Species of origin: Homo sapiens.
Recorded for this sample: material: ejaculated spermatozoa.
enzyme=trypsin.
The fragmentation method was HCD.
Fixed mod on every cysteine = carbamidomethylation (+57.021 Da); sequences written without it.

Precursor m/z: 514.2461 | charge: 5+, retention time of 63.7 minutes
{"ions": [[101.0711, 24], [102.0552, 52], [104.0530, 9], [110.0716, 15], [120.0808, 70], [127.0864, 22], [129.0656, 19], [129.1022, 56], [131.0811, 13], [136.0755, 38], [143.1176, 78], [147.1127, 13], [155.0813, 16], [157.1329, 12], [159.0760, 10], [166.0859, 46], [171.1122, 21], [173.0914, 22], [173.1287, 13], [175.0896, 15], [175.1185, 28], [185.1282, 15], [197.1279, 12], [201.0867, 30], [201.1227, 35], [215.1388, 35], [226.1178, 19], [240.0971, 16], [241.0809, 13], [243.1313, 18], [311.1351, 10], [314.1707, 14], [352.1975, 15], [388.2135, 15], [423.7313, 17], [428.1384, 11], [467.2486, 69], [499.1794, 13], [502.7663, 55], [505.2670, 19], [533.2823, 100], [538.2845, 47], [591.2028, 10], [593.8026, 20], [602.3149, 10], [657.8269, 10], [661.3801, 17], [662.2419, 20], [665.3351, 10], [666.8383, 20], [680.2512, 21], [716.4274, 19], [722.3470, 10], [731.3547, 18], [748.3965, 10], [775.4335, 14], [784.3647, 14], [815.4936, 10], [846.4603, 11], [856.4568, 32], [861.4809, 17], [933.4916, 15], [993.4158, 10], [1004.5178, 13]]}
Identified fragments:
533.2823	y4
120.0808	F immonium
467.2486	y8^2+
502.7663	y9^2+
102.0552	E immonium
538.2845	y10^2+
136.0755	Y immonium
215.1388	internal-EL-28
201.0867	internal-AE
175.1185	y1
101.0711	Q immonium
173.0914	internal-AE-28
680.2512	b7
662.2419	b7-18
593.8026	y11-17^2+
666.8383	y12^2+
129.0656	internal-GA
243.1313	internal-EL
731.3547	y13^2+
661.3801	y5
423.7313	y7^2+
185.1282	internal-AL
388.2135	y6^2+
933.4916	y8
314.1707	internal-LAE
131.0811	internal-AS-28
1004.5178	y9
157.1329	internal-AL-28
846.4603	y7
591.2028	b6-18
657.8269	y12-18^2+
602.3149	y11^2+
722.3470	y13-18^2+
993.4158	b10
159.0760	internal-AS
Assignment: YSN[+0.9840]DGAALAELEEQAASANKPNFR 0.99
Formula: C109H167N31O41
Monoisotopic mass: 2566.1936 Da
Precursor error: +0.2 ppm
Explained intensity: 61%
Protein match: A-kinase anchor protein 4 (AKAP4, Q5JQC9)
Species: Homo sapiens
Precursor neutral mass: 2566.194 Da
Residues whose order the peaks leave open: Y1-A7, L8-E10, P21-F23